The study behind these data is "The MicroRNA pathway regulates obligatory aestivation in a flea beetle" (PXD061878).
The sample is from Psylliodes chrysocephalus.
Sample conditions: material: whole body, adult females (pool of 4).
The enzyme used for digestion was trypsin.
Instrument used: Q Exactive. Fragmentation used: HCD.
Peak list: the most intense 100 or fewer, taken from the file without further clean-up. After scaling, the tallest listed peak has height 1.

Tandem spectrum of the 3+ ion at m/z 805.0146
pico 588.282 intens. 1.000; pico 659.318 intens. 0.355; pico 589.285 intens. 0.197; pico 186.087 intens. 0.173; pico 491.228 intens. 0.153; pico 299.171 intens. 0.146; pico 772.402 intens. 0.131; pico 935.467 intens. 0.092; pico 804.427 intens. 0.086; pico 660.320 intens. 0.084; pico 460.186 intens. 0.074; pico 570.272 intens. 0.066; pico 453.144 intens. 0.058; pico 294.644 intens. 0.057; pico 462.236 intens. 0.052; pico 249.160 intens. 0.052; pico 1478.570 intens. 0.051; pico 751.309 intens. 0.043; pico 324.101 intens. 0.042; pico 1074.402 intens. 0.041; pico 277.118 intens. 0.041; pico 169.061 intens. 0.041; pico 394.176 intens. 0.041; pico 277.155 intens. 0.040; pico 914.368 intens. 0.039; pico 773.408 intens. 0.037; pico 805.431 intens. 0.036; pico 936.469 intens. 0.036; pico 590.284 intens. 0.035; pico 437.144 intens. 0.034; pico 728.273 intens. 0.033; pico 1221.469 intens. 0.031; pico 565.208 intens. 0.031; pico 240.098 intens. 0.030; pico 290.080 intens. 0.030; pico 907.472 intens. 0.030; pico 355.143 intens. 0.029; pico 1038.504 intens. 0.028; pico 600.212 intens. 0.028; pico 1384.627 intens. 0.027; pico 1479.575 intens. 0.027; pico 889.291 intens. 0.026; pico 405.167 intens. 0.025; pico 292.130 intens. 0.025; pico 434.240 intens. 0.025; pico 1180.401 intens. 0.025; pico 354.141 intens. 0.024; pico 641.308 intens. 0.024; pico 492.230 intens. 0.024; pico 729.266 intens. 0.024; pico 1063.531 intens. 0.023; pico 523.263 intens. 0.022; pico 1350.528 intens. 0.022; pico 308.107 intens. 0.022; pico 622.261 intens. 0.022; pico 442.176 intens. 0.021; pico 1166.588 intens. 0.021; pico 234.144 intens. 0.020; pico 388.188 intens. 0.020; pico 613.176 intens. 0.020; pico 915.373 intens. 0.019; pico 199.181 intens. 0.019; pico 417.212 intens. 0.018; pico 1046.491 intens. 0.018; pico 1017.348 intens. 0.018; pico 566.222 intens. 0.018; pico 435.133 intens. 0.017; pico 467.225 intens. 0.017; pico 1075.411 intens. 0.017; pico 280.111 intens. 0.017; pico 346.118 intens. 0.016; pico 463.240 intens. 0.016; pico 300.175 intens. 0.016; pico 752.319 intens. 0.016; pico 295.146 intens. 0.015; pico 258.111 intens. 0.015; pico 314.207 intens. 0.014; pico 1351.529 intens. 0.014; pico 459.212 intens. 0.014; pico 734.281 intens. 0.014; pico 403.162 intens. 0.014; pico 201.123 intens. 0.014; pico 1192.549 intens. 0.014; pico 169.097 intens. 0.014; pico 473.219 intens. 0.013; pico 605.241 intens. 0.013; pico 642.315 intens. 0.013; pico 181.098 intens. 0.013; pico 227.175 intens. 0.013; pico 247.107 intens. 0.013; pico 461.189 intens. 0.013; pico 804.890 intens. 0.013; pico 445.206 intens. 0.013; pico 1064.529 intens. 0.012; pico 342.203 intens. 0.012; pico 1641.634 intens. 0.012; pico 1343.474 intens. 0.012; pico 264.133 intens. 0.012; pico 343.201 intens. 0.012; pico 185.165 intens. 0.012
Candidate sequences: {"GQLYC[Carbamidomethyl]EYC[Carbamidomethyl]FEQYLAPPC[Carbamidomethyl]SK": "almost certain, 99%"}
Mods: carbamidomethylation on C5, carbamidomethylation on C8 and carbamidomethylation on C17
Monoisotopic mass: 2412.0225 Da
Mass error: -0.2 ppm
Share of listed intensity explained: 82%
Backbone bonds with an ion: 16 of 18
Source protein: PDZ and LIM domain protein Zasp (PSYICH_LOCUS8488, A0A9P0CZ39)
Observed mass: 2412.022 Da
Fragment ions:
| m/z | ion |
|---|---|
| 169.061 | b2-17 |
| 169.097 | internal-AP |
| 186.087 | b2 |
| 234.144 | y2 |
| 240.098 | internal-EQ-18 |
| 249.160 | internal-LY-28 |
| 258.111 | internal-EQ |
| 264.133 | internal-QY-28 |
| 277.118 | internal-FE |
| 277.155 | internal-LY |
| 280.111 | internal-C[Carbamidomethyl]F-28 |
| 290.080 | internal-C[Carbamidomethyl]E |
| 292.130 | internal-QY |
| 294.644 | y5(2+) |
| 295.146 | y5(2+) iso1 |
| 299.171 | b3 |
| 300.175 | b3 iso1 |
| 308.107 | internal-C[Carbamidomethyl]F |
| 324.101 | internal-YC[Carbamidomethyl] |
| 355.143 | internal-PPC[Carbamidomethyl] |
| 394.176 | y3 |
| 434.240 | a4 |
| 435.133 | internal-YC[Carbamidomethyl]E-18 |
| 442.176 | internal-PPC[Carbamidomethyl]S |
| 445.206 | b4-17 |
| 453.144 | internal-YC[Carbamidomethyl]E |
| 462.236 | b4 |
| 463.240 | b4 iso1 |
| 473.219 | y4-18 |
| 491.228 | y4 |
| 492.230 | y4 iso1 |
| 523.263 | y9-18(2+) |
| 565.208 | internal-C[Carbamidomethyl]FEQ |
| 570.272 | y5-18 |
| 588.282 | y5 |
| 589.285 | y5 iso1 |
| 590.284 | y5 iso2 |
| 600.212 | internal-EYC[Carbamidomethyl]F |
| 605.241 | b5-17 |
| 613.176 | internal-C[Carbamidomethyl]EYC[Carbamidomethyl] |
| 622.261 | b5 |
| 641.308 | y6-18 |
| 642.315 | y6-18 iso1 |
| 659.318 | y6 |
| 660.320 | y6 iso1 |
| 734.281 | b6-17 |
| 751.309 | b6 |
| 772.402 | y7 |
| 773.408 | y7 iso1 |
| 914.368 | b7 |
| 915.373 | b7 iso1 |
| 935.467 | y8 |
| 936.469 | y8 iso1 |
| 1046.491 | y9-17 |
| 1063.531 | y9 |
| 1064.529 | y9 iso1 |
| 1074.402 | b8 |
| 1075.411 | b8 iso1 |
| 1221.469 | b9 |
| 1478.570 | b11 |
| 1479.575 | b11 iso1 |
| 1641.634 | b12 |